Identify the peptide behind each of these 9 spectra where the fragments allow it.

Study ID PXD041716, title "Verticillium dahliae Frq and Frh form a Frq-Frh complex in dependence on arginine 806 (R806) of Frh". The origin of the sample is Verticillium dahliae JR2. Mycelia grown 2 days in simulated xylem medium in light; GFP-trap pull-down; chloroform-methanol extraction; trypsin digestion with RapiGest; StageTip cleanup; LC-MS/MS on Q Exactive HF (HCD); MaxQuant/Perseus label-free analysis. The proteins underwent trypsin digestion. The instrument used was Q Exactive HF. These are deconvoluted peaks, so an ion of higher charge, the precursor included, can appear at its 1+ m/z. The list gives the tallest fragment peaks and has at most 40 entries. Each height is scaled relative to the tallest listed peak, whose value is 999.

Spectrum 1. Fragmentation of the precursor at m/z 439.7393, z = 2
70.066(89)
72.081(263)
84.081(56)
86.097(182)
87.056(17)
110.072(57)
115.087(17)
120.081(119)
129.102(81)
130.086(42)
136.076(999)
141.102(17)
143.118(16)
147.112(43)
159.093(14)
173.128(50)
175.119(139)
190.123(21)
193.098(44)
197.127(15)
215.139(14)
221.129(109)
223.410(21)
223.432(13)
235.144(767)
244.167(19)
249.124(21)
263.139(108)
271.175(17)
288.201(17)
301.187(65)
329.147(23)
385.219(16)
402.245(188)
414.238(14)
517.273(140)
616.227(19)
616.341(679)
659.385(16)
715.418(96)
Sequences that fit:
1. YVVN[+0.9840]NLR (prob. 0.99)
Order not fixed by the main ion series: none
Ions assigned: 136.076 immonium Y, 235.144 a2, 616.341 y5, 72.081 immonium V, 402.245 y3, 86.097 immonium L/I, 517.273 y4, 175.119 y1, 263.139 b2, 715.418 y6, 329.147 int. VN[+0.9840]N, 87.056 immonium N, 271.175 y2-NH3, 288.201 y2, 385.219 y3-NH3

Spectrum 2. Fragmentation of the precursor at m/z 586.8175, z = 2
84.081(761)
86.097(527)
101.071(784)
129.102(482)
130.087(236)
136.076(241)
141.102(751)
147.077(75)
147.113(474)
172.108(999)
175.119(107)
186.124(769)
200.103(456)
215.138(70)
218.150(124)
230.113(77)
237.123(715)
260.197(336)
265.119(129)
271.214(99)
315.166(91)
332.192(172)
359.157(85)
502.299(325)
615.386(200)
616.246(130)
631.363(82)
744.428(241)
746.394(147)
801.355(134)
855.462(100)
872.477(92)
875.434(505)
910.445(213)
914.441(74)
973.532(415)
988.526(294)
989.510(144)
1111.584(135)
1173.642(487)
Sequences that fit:
1. [+57.0215]-AATQELGLNAK (prob. 0.65)
Ions assigned: 172.108 a2, 101.071 a1, 84.081 immonium K-NH3, 86.097 immonium L/I, 129.102 y1-H2O, 147.113 y1, 200.103 b2, 973.532 y9, 502.299 y5, 744.428 y7, 130.087 y1-NH3, 615.386 y6, 332.192 y3, 218.150 y2, 855.462 y8-NH3, 872.477 y8, 315.166 y3-NH3, 359.157 int. TQE, 230.113 int. TQ

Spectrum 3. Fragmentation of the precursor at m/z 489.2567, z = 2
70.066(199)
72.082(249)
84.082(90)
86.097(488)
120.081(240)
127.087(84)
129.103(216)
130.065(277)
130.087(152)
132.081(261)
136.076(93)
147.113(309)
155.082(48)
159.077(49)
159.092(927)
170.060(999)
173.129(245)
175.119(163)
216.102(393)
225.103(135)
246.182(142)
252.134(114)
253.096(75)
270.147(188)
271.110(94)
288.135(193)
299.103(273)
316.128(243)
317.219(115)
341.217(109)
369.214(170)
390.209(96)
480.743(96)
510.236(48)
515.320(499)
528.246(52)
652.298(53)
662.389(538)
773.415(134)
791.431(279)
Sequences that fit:
1. WEFPTAVK (prob. 0.99)
Termini: one end was not made by the enzyme; Order not fixed by the main ion series: P4-T5
Ions assigned: 159.092 immonium W, 662.389 y6, 515.320 y5, 147.113 y1, 791.431 y7, 72.082 immonium V, 316.128 b2, 120.081 immonium F, 129.103 y1-H2O, 70.066 immonium P, 288.135 a2, 270.147 int. PTA, 369.214 int. PTAV, 130.087 y1-NH3, 246.182 y2, 773.415 y7-H2O, 317.219 y3, 252.134 int. PTA-H2O, 480.743 parent-NH3^2, 84.082 immonium K-NH3

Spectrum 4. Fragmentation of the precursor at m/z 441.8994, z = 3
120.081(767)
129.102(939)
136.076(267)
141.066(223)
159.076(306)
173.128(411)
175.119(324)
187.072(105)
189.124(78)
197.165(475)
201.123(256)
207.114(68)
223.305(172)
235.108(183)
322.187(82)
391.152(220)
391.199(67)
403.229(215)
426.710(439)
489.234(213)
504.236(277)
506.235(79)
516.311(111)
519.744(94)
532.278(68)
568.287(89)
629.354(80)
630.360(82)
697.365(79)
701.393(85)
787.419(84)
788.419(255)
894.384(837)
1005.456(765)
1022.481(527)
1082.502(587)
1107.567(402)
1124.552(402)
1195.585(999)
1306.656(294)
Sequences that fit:
1. KITEAGGVVELVA + a calcium ion in place of two protons (+37.947 Da) (site open) (prob. 0.40)
Ions assigned: 1195.585 y12, 1005.456 b10-NH3, 1082.502 y11, 1022.481 b10, 568.287 b11^2, 189.124 y2

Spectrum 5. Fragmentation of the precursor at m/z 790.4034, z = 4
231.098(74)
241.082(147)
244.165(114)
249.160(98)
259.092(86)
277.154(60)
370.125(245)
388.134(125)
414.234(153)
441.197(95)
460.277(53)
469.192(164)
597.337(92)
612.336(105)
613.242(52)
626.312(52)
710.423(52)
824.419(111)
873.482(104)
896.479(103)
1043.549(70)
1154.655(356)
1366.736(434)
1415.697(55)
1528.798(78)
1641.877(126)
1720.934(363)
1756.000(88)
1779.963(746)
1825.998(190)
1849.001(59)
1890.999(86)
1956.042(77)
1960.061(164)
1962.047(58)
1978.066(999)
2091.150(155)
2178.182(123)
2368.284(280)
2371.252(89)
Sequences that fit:
1. EEEVYSAATSLPTPTSKPDPAIYLHALEK isolated at M+1 (prob. 0.90)
Order not fixed by the main ion series: V4-T9, P12-T13, P14-K17, P18-D19, P20-I22, A26-K29
Ions assigned: 1978.066 y18, 1779.963 y16, 1366.736 y12, 1154.655 y10, 370.125 b3-H2O, 469.192 b4-H2O, 1960.061 y18-H2O, 2091.150 y19, 414.234 int. PTSK, 241.082 b2-H2O, 388.134 b3, 2178.182 y20, 612.336 int. PTPTSK, 873.482 y7, 249.160 int. IY-CO, 597.337 y5, 259.092 b2, 231.098 a2, 277.154 int. IY, 460.277 y4, 626.312 int. PTSKPD, 710.423 y6

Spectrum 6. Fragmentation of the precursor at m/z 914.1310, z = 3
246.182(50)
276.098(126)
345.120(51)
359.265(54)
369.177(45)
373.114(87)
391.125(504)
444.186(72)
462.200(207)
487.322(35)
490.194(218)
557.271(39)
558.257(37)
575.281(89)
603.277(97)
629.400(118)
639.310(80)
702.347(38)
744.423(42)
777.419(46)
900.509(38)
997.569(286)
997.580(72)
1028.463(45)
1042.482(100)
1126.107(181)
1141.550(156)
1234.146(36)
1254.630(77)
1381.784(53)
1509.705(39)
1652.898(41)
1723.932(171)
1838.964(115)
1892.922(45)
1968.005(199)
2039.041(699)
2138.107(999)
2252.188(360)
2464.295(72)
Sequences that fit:
1. GW[+31.9898]DVIVAEDAVGDRDIPGVDAAQLVK (prob. 0.90)
Order not fixed by the main ion series: G1-W2, G12-D13, R14-I16, G18-V19, V25-K26
Ions assigned: 2138.107 y21, 2039.041 y20, 391.125 b3, 997.569 y10, 490.194 b4, 462.200 a4, 1968.005 y19, 1126.107 y22^2, 1723.932 y17, 276.098 b2, 629.400 y6, 1838.964 y18, 603.277 b5, 575.281 a5, 373.114 b3-H2O, 444.186 int. GDRD, 359.265 y3, 1381.784 y13, 246.182 y2, 777.419 y15^2, 369.177 int. PGVD, 744.423 y7, 1652.898 y16, 900.509 y9, 702.347 b6, 487.322 y4

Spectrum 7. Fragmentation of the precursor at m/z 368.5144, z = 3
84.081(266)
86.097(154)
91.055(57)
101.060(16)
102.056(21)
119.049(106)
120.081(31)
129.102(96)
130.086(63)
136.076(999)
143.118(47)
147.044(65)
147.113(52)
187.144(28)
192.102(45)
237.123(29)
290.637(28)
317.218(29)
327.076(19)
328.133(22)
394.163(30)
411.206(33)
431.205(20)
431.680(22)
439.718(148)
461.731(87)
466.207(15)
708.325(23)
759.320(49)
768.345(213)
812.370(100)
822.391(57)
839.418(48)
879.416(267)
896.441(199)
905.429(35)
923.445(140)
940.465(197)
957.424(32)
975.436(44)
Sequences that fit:
1. YTLELEGLK with a calcium ion in place of two protons (+37.947 Da); the site is not settled (prob. 0.90)
Ions assigned: 136.076 immonium Y, 84.081 immonium K-NH3, 940.465 y8, 86.097 immonium L/I, 923.445 y8-NH3, 129.102 y1-H2O, 461.731 y8-H2O^2, 130.086 y1-NH3, 822.391 y7-NH3, 147.113 y1, 839.418 y7, 411.206 y7-H2O^2, 957.424 b8, 237.123 a2, 317.218 y3, 290.637 y5-NH3^2, 708.325 y6-H2O, 102.056 immonium E

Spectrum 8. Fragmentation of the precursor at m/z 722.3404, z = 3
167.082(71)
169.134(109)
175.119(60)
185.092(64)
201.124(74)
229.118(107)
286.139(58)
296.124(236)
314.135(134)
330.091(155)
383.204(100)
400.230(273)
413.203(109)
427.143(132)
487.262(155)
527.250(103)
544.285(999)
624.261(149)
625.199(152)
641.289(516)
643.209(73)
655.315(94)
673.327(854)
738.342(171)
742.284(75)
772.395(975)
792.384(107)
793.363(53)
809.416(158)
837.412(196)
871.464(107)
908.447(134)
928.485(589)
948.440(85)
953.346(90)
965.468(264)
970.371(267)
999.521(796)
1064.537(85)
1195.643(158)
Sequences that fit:
1. C[+39.9949]WPSEVNNPVAGVVEGSPAGR (prob. 0.75)
Ions assigned: 544.285 y6, 772.395 y8, 673.327 y7, 999.521 y11, 928.485 y10, 641.289 int. PSEVNN, 400.230 y4, 970.371 b8, 296.124 int. PSE-H2O, 1195.643 y13, 487.262 y5, 330.091 b2, 314.135 int. PSE, 427.143 b3, 413.203 int. PSEV, 871.464 y9, 229.118 int. EV, 383.204 y4-NH3, 655.315 y7-H2O, 953.346 b8-NH3, 742.284 b6, 201.124 int. EV-CO, 167.082 int. PS-H2O, 185.092 int. PS, 175.119 y1, 286.139 int. VEG

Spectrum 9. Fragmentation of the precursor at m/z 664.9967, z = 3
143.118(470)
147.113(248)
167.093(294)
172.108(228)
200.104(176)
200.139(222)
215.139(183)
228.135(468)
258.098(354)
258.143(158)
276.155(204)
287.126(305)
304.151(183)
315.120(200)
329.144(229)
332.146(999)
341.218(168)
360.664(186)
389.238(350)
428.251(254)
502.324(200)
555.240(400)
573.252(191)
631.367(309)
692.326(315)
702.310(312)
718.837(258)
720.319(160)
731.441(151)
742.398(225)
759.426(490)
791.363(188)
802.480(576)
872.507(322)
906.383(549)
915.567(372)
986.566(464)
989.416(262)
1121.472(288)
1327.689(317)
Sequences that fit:
1. [+57.0215]-HHPGSFADTNLQEILEK (prob. 0.60)
2. HH[+57.0215]PGSFADTNLQEILEK (prob. 0.10)
3. H[+57.0215]HPGSFADTNLQEILEK (prob. 0.05)
Too few site-determining ions to place the modification firmly.
Ions assigned, taking the likeliest candidate: 332.146 b2, 906.383 b8, 759.426 y6, 228.135 int. NL, 555.240 b5-H2O, 389.238 y3, 872.507 y7, 692.326 a6, 702.310 b6-H2O, 631.367 y5, 287.126 b5^2, 167.093 a1, 1121.472 b10, 989.416 b9-H2O, 147.113 y1, 742.398 y6-NH3, 200.139 int. NL-CO, 276.155 y2, 502.324 y4, 573.252 b5, 791.363 b7, 360.664 b6^2, 304.151 a2, 720.319 b6, 258.143 y2-H2O